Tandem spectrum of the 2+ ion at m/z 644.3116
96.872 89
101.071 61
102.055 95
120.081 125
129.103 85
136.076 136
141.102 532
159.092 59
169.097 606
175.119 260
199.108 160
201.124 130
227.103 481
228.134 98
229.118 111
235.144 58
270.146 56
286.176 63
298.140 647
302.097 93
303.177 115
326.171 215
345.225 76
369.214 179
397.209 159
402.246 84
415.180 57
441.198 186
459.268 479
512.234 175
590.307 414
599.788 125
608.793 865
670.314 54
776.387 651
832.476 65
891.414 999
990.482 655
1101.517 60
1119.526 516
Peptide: APEVDWMGVQR (confident, 99%)
Molecular formula: C56H86N16O17S; Explained intensity: 91%; Measured neutral mass: 1286.609 Da; Stretches of unproven order: none
Marked peaks: 101.07 (imm(Q)), 102.06 (imm(E)), 141.10 (a2), 159.09 (imm(W)), 169.10 (b2), 175.12 (y1), 199.11 (int PE-CO), 201.12 (int EV-CO), 227.10 (int PE), 228.13 (int VQ), 229.12 (int EV), 270.15 (a3), 298.14 (b3), 303.18 (y2), 326.17 (int PEV), 369.21 (a4), 397.21 (b4), 402.25 (y3), 441.20 (int PEVD), 459.27 (y4), 512.23 (b5), 590.31 (y5), 599.79 (y10-H2O++), 608.79 (y10++), 776.39 (y6), 891.41 (y7), 990.48 (y8), 1101.52 (y9-H2O), 1119.53 (y9)

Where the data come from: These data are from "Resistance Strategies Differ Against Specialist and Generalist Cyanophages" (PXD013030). Peptides were produced with trypsin as the protease. Instrument and fragmentation method: Q Exactive, HCD.